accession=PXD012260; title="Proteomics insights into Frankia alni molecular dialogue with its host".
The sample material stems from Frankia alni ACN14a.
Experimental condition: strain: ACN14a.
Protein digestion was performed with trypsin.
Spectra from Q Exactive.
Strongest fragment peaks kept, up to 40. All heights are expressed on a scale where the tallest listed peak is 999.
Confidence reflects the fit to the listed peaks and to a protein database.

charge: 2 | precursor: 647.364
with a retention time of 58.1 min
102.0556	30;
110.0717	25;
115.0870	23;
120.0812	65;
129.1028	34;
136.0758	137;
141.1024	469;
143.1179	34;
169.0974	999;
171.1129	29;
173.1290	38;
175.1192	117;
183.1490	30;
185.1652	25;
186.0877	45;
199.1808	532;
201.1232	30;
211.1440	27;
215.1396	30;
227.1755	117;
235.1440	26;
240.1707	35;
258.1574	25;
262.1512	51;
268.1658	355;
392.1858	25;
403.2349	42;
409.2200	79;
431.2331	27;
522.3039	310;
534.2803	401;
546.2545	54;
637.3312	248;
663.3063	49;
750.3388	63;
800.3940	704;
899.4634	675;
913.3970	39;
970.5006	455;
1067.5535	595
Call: LIPAVYDLFSR
Certainty: 99%
Also possible: n/a
Explained intensity: 91%; Cleavages seen: 9 of 10; Measured neutral mass: 1292.713 Da; Residues the ladder does not order: none
Interpreted peaks: 169.0974 -> internal PA, 800.3940 -> y6, 899.4634 -> y7, 1067.5535 -> y9, 199.1808 -> a2, 141.1024 -> internal PA-CO, 970.5006 -> y8, 534.2803 -> y9 2+, 268.1658 -> internal PAV, 522.3039 -> y4, 637.3312 -> y5, 136.0758 -> imm Y, 175.1192 -> y1, 227.1755 -> b2, 409.2200 -> y3, 120.0812 -> imm F, 546.2545 -> internal PAVYD, 262.1512 -> y2, 143.1179 -> internal AV-CO, 183.1490 -> internal IP-CO, 171.1129 -> internal AV, 211.1440 -> internal IP